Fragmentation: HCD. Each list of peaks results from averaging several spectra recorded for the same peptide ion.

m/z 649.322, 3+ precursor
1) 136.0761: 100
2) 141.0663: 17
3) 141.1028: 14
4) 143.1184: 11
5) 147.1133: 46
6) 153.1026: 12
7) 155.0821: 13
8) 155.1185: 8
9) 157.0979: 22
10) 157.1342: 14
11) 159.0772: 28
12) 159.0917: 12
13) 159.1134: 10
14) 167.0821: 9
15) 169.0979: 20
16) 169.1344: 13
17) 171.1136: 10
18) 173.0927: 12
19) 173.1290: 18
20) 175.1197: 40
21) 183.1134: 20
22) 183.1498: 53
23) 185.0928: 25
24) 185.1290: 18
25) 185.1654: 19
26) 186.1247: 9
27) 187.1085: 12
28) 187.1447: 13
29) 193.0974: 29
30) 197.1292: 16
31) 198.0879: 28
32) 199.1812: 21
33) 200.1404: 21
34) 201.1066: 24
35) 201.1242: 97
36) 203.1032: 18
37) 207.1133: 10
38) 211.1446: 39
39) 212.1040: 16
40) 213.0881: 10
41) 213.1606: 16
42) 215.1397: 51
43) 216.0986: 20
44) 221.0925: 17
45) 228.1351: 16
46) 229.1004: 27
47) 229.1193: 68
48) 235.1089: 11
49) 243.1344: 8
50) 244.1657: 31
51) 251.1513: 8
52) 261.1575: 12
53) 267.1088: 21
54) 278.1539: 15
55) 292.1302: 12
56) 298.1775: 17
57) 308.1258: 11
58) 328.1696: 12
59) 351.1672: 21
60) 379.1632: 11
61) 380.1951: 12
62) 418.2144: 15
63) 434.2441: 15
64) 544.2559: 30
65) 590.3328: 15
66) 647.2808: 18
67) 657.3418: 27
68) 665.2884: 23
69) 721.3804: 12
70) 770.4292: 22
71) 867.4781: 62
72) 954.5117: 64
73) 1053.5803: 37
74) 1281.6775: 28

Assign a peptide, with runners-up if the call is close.
ASGYATNPMVSPLIEHMK, 0.99

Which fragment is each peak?
imm. Y: 136.0761
b2-18: 141.0663
y1: 147.1133
b2: 159.0772
b3-18: 198.0879
b3: 216.0986
y2: 278.1539
internal GYA: 292.1302
internal SPL: 298.1775
internal SGY: 308.1258
internal PMV: 328.1696
a4: 351.1672
b4: 379.1632
internal IEH: 380.1951
y7(2+): 434.2441
y4: 544.2559
internal PLIEH: 590.3328
b7-18: 647.2808
y5: 657.3418
b7: 665.2884
internal PLIEHM: 721.3804
y6: 770.4292
y7: 867.4781
y8: 954.5117
y9: 1053.5803
y11: 1281.6775

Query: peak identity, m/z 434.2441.
The signal at m/z 434.2441 corresponds to y7(2+), namely the last 7 residues (PLIEHMK), charge 2+.

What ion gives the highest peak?
The peak at m/z 136.0761 is the ion imm. Y, which here means the immonium ion of tyrosine.

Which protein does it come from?
Uncharacterized protein YuaX (yuaX, Q9JMR7), residues 56 to 73.